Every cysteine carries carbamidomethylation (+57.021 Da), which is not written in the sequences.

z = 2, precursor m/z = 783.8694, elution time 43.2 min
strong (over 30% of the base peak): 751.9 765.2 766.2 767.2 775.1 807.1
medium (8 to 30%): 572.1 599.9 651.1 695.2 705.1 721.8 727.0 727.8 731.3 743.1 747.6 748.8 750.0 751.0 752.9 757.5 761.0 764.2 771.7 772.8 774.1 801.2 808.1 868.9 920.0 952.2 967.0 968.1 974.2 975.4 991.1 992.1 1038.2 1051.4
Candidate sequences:
1. LPSACAGDM[+15.9949]VMATVK	55%
2. LPSACAGDMVM[+15.9949]ATVK	35%
Localization is not certain.
Measured neutral mass: 1565.724 Da
Fragment assignments for the leading candidate: p-H2O²⁺ 775.1

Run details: Cleavage enzyme: trypsin. The experiment used CID for fragmentation. MS2 resolution: low (0.5 m/z tolerance).